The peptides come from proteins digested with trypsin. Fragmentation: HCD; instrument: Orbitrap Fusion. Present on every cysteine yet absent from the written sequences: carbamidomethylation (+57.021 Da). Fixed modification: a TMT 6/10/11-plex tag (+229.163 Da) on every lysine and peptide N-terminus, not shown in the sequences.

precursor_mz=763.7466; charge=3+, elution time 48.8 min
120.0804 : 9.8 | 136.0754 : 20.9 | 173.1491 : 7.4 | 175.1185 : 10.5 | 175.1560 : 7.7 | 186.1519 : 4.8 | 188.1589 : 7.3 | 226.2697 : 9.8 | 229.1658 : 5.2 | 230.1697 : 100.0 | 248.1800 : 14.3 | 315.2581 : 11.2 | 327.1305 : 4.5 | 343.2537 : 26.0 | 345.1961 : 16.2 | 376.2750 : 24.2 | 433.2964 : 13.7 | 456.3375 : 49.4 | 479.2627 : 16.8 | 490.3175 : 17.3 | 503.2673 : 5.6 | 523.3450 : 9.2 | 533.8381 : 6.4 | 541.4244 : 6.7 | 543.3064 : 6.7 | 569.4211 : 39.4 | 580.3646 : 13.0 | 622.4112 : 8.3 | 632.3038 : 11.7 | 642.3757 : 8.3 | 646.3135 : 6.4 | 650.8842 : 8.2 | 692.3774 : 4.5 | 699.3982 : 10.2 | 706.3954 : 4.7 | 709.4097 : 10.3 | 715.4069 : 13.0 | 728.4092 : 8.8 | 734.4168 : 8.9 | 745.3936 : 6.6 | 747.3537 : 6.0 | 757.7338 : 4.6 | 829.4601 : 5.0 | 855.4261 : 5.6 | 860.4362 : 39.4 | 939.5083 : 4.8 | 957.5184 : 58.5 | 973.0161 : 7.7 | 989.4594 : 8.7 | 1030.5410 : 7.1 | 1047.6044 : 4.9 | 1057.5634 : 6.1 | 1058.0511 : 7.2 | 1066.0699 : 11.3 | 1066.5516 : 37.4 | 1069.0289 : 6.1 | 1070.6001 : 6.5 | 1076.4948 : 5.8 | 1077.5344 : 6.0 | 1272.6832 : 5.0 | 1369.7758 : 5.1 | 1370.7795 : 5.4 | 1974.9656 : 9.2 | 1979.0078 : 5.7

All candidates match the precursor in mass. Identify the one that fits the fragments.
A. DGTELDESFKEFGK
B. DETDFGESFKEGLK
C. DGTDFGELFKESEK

Best fit: A
Matched b and y ions stand at 16 for A, 3 for B and 5 for C.

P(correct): 99%
Assignments:
- 376.28: y1+
- 433.30: y2+
- 580.36: y3+
- 709.41: y4+
- 533.84: y5++
- 650.88: y7++
- 715.41: y8++
- 829.46: y10++
- 973.02: y13++
- 345.20: b1+
- 503.27: b3+
- 632.30: b4+
- 745.39: b5+
- 989.46: b7+
- 1076.49: b8+
- 855.43: b11++
- 692.38: y4-NH3+
- 642.38: y7-NH3++
- 706.40: y8-H2O++
- 757.73: parent-H2O+++
- 120.08: immonium F
- 230.17: cleaved tag